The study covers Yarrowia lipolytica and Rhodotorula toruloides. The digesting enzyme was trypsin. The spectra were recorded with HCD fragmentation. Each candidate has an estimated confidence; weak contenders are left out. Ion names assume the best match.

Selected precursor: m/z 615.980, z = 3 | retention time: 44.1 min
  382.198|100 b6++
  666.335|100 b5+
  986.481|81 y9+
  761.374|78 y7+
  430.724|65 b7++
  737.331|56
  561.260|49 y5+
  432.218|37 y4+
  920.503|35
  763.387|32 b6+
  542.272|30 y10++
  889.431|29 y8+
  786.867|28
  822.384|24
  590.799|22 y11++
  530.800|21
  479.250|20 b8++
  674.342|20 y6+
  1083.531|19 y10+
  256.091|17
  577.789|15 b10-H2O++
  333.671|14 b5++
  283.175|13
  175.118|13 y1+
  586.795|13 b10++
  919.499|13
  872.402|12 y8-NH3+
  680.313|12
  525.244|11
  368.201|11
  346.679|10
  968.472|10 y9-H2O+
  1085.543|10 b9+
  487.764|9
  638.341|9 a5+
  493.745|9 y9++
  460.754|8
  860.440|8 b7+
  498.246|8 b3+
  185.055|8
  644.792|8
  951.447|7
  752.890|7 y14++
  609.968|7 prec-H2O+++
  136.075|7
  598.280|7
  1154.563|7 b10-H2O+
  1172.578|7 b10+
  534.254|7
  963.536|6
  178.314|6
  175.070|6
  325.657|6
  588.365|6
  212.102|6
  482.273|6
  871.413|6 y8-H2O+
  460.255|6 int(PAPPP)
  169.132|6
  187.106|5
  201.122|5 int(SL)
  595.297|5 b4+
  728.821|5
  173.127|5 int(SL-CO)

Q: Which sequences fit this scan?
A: LC[Nethylmaleimide]RPAPPPQSLEGAER (0.99)